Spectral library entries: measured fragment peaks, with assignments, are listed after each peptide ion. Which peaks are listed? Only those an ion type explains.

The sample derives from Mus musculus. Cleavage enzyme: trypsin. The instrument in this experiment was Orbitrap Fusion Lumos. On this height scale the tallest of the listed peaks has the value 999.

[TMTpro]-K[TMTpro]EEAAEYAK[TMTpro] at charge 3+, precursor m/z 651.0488
mz = 136.0752; int = 412; ann = imm. Y
mz = 305.2137; int = 696; ann = intact tag
mz = 451.3188; int = 999; ann = y1
mz = 498.3034; int = 234; ann = b3++
mz = 522.3563; int = 307; ann = y2
mz = 533.8220; int = 153; ann = b4++
mz = 569.3400; int = 160; ann = b5++
mz = 633.8621; int = 431; ann = b6++
mz = 685.4191; int = 326; ann = y3
mz = 737.5111; int = 118; ann = b1
mz = 814.4619; int = 182; ann = y4
mz = 885.4954; int = 161; ann = y5
mz = 956.5361; int = 147; ann = y6
mz = 995.6011; int = 123; ann = b3
mz = 1137.6765; int = 119; ann = b5
mz = 1214.6138; int = 108; ann = y8
mz = 1266.7186; int = 130; ann = b6
P(correct): 0.99

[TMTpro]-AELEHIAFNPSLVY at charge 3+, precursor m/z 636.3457
mz = 110.0711; int = 143; ann = imm. H
mz = 120.0807; int = 738; ann = imm. F
mz = 136.0756; int = 124; ann = imm. Y
mz = 182.0810; int = 80; ann = y1
mz = 305.2143; int = 92; ann = intact tag
mz = 376.2514; int = 274; ann = b1
mz = 618.3767; int = 57; ann = b3
mz = 747.4203; int = 313; ann = b4
mz = 856.4838; int = 84; ann = a5
mz = 884.4794; int = 999; ann = b5
mz = 969.5681; int = 61; ann = a6
mz = 997.5635; int = 451; ann = b6
mz = 1068.6006; int = 749; ann = b7
mz = 1187.6740; int = 93; ann = a8
mz = 1215.6678; int = 306; ann = b8
mz = 1301.7173; int = 109; ann = a9
mz = 1329.7112; int = 488; ann = b9
mz = 1495.7856; int = 78; ann = b11-H2O
P(correct): 0.99

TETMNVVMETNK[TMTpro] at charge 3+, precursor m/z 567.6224
mz = 203.1023; int = 358; ann = a2
mz = 213.0867; int = 94; ann = b2-H2O
mz = 231.0972; int = 260; ann = b2
mz = 305.2140; int = 647; ann = intact tag
mz = 314.1343; int = 140; ann = b3-H2O
mz = 332.1448; int = 120; ann = b3
mz = 345.1586; int = 103; ann = int. MNV
mz = 347.1379; int = 190; ann = int. TMN
mz = 446.2060; int = 123; ann = int. TMNV
mz = 451.3193; int = 999; ann = y1
mz = 548.3351; int = 113; ann = y2-NH3
mz = 565.3618; int = 509; ann = y2
mz = 577.2280; int = 116; ann = b5
mz = 658.2853; int = 131; ann = b6-H2O
mz = 666.4089; int = 312; ann = y3
mz = 676.2953; int = 215; ann = b6
mz = 777.4407; int = 112; ann = y4-H2O
mz = 795.4509; int = 178; ann = y4
mz = 926.4903; int = 113; ann = y5
P(correct): 0.99